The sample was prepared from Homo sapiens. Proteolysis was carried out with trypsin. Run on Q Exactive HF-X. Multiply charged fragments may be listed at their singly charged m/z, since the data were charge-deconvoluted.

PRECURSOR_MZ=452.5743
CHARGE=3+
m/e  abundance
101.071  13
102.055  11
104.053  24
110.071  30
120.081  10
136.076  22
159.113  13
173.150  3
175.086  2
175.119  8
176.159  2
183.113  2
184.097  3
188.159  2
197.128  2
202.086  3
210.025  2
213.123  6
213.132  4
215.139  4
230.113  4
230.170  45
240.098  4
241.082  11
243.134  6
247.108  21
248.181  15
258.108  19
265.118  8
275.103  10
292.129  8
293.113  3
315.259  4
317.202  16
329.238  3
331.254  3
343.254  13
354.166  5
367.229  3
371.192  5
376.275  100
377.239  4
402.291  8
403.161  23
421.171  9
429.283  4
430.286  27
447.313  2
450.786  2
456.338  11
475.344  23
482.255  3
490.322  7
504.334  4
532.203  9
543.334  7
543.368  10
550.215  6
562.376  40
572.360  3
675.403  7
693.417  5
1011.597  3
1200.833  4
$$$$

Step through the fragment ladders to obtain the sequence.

Precursor at m/z 452.5743 and 3+, hence neutral mass 1354.701 Da.

Starting from water plus a proton (19.018), the y series reads from the C-terminus:
y1 376.275: +357.257 = K(+229.16)
y2 475.344: +99.069 = V
y3 562.376: +87.032 = S
y4 693.417: +131.041 = M
Whole peptide (MH+) minus the last y ion: 662.29 = a gap (residues unknown)

b series, N-terminal end first, starting from the mass of a proton (1.007):
b2 293.113: +292.106 = a gap (could be E + Y, in either order)
b3 421.171: +128.058 = Q
b4 550.215: +129.044 = E

Given the precursor mass, the b ion at 550.215 and the y ion at 693.417 break bonds that are 113.08 apart: L/I

That gives [292.106 Da]QELMSVK(tmt); these steps do not settle the rest. Any L could be I.

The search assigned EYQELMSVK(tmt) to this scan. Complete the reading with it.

292.106 Da is EY, whose residues add up to 292.106.
Calculated mass 1354.701 Da; observed 1354.701 Da.

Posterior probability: 99%
Fragment ions: {"imm(Q)": 101.071, "a1": 102.055, "imm(M)": 104.053, "imm(Y)": 136.076, "int(EL-CO)": 215.139, "int(QE-CO)": 230.113, "cleaved tag": 230.170, "int(QE-H2O)": 240.098, "int(EL)": 243.134, "int(QE)": 258.108, "a2": 265.118, "b2-H2O": 275.103, "int(YQ)": 292.129, "b2": 293.113, "int(QEL)": 371.192, "y1": 376.275, "b3-H2O": 403.161, "b3": 421.171, "y2": 475.344, "b4-H2O": 532.203, "b4": 550.215, "y3": 562.376, "y4-H2O": 675.403, "y4": 693.417}